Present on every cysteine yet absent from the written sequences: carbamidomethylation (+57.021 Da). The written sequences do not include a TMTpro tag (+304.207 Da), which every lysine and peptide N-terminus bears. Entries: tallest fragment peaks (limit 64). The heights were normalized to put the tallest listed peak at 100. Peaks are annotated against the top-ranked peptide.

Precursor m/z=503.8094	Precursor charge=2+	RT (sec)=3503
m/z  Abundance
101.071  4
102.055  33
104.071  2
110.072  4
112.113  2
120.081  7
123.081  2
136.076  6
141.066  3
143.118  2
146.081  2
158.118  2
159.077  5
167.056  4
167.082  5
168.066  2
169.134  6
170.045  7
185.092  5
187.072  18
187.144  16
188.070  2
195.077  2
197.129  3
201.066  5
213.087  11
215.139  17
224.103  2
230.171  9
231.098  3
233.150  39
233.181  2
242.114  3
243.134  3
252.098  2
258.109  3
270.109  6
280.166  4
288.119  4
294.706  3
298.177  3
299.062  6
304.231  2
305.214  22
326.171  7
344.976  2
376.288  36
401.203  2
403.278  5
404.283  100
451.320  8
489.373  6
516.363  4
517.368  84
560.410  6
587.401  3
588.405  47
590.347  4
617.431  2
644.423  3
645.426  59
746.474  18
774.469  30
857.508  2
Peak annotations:
* 102.055 = imm(E)
* 159.077 = int. GE-CO
* 187.072 = int. GE
* 213.087 = int. ET-H2O
* 215.139 = y2-H2O
* 231.098 = int. ET
* 233.150 = y2
* 258.109 = int. AGE
* 270.109 = int. GET-H2O
* 288.119 = int. GET
* 305.214 = tag ion
* 376.288 = a1
* 401.203 = y4-H2O
* 404.283 = b1
* 489.373 = a2
* 517.368 = b2
* 560.410 = a3
* 588.405 = b3
* 617.431 = a4
* 645.426 = b4
* 746.474 = a5
* 774.469 = b5
* 857.508 = b6-H2O
Rank 1: VLAGETL (90%)
PTMs: only the fixed ones; Chemical formula: C39[13C]7H80N8[15N]2O14; Precursor mass error: +1.1 ppm; Backbone bonds with an ion: 5 of 6; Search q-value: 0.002; From protein: Interleukin enhancer-binding factor 3 (ILF3, Q12906); Measured neutral mass: 1005.604 Da; Order not fixed by the main ion series: T6-L7

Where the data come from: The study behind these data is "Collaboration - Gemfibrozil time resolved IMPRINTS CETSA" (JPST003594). Derived from Homo sapiens. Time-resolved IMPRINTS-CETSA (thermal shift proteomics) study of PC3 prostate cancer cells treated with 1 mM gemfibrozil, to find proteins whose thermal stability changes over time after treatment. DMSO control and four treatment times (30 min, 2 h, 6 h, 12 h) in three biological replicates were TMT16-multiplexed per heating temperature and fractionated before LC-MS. PC3 cells treated with gemfibrozil or DMSO, heat-challenged at several temperatures, soluble proteins digested, TMT16 labelled and pooled per temperature, fractionated offline, analysed on a Q Exactive. Conditions of this sample: strain: PC3; fraction: 7. The proteins were cleaved with trypsin. Data were collected with HCD fragmentation on Q Exactive.